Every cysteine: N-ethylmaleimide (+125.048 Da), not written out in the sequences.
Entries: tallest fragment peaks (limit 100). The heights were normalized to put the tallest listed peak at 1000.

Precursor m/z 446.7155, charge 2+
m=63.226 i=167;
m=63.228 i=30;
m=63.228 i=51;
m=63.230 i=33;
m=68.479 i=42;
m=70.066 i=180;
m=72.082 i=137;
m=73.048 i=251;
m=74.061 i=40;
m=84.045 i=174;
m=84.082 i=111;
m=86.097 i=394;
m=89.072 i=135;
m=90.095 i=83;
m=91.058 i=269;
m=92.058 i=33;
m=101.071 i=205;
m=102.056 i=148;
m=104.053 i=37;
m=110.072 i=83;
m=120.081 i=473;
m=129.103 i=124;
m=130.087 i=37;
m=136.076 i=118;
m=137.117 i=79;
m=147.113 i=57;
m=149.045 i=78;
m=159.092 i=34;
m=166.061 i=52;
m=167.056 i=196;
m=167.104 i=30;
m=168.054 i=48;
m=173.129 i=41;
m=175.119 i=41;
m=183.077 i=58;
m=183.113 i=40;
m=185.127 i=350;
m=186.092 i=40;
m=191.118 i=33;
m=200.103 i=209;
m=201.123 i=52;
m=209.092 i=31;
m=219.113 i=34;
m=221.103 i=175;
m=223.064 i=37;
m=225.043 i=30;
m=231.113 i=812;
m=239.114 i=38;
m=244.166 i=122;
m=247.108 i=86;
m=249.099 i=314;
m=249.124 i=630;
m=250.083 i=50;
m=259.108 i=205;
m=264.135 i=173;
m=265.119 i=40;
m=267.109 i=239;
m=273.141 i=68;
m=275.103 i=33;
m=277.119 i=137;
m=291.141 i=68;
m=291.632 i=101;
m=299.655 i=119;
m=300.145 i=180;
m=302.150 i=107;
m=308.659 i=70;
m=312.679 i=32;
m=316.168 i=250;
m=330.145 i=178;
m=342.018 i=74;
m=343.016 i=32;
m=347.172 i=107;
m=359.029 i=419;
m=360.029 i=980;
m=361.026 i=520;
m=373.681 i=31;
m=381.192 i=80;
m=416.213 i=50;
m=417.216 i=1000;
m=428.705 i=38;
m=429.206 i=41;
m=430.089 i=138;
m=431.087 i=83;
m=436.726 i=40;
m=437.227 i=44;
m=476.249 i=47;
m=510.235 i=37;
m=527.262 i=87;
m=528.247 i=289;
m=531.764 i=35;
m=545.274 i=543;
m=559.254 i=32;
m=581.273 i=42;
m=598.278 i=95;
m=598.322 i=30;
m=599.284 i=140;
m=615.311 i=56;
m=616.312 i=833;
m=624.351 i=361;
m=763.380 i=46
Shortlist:
1. EFAQTMR(+10) (99%)
Modified residues: a heavy SILAC label on R7 | Bonds covered: 6 of 6 | Taxon: Drosophila melanogaster | Order not fixed by the main ion series: none
Annotated peaks: 74.061 is immonium T | 84.045 is immonium E-H2O | 101.071 is immonium Q | 102.056 is a(1) | 104.053 is immonium M | 120.081 is immonium F | 185.127 is y(1) | 249.124 is a(2) | 259.108 is b(2)-H2O | 264.135 is y(4)-H2O²⁺ | 273.141 is y(4)²⁺ | 277.119 is b(2) | 299.655 is y(5)-H2O²⁺ | 300.145 is y(5)-NH3²⁺ | 308.659 is y(5)²⁺ | 316.168 is y(2) | 330.145 is b(3)-H2O | 347.172 is FAQ internal | 373.681 is y(6)-NH3²⁺ | 417.216 is y(3) | 527.262 is y(4)-H2O | 528.247 is y(4)-NH3 | 545.274 is y(4) | 559.254 is b(5)-H2O | 599.284 is y(5)-NH3 | 616.312 is y(5) | 763.380 is y(6)

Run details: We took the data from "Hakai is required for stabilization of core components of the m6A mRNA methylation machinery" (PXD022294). Organism of origin: Drosophila melanogaster. The sample: strain: S2R+; material: cells; silac mix: Hakai knockdown (heavy) vs lacZ control knockdown (light), forward. The peptides come from proteins digested with trypsin. Mass spectrometer Q Exactive Plus, fragmentation HCD.